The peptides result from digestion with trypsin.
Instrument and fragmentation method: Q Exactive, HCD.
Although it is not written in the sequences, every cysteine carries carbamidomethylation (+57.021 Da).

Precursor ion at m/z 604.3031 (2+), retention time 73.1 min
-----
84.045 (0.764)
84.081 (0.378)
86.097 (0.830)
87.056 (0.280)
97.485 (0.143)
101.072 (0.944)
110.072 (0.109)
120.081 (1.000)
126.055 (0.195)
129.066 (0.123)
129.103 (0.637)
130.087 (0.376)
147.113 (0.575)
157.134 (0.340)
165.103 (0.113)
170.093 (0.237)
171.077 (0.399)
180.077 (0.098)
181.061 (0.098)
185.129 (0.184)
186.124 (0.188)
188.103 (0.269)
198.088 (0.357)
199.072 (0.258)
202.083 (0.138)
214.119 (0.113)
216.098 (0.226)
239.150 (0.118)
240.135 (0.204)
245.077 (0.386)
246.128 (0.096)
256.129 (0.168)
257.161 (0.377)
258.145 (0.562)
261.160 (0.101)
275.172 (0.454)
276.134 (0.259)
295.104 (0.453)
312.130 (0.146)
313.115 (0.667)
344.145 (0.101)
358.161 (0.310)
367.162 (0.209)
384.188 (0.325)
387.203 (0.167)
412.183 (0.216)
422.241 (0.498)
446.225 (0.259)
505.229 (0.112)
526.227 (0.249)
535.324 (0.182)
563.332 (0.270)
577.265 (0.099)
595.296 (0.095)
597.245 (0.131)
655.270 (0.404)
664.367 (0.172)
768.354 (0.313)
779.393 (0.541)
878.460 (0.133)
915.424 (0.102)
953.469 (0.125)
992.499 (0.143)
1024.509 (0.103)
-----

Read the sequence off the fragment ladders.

The neutral mass is 1206.592 Da for the 2+ precursor at m/z 604.3031.

Beginning at water plus a proton (19.018), read the y ions from the C-terminus:
y1 147.113: +128.095 = K
y2 275.172: +128.059 = Q
y3 422.241: +147.069 = F
y4 535.324: +113.083 = L/I
y5 664.367: +129.043 = E
y6 779.393: +115.026 = D
y7 878.460: +99.067 = V
y8 992.499: +114.039 = N
Difference between MH+ and the last y ion: 215.10 = possibly N + T, or Q + S

From these steps alone: [gap 215.10]NVDELFQK. Mass does not tell L from I, so L stands for either.

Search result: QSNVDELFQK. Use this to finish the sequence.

The gap of 215.10 is QS, calculated 215.091.
Peptide mass: 1206.588 Da (calculated).

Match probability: 99%
Fragment assignments:
ion	m/z
y1	147.113
y2	275.172
y3	422.241
y4	535.324
y5	664.367
y6	779.393
y7	878.460
y8	992.499
b2	216.098
y1-H2O	129.103
y1-NH3	130.087
y2-H2O	257.161
y2-NH3	258.145
b2-H2O	198.088
b2-NH3	199.072
b3-H2O	312.130
b3-NH3	313.115
b4-NH3	412.183
b5-H2O	526.227
b6-H2O	655.270
b7-H2O	768.354
b8-H2O	915.424
a1	101.072
a2	188.103
precursor-H2O(2+)	595.296
int. NV-CO	186.124
int. SN	202.083
int. NV	214.119
int. DE	245.077
int. LF	261.160
int. FQ	276.134
int. VDE	344.145
int. DEL	358.161
int. DELF	505.229
imm(E-H2O)	84.045
imm(K-NH3)	84.081
imm(L/I)	86.097
imm(N)	87.056
imm(F)	120.081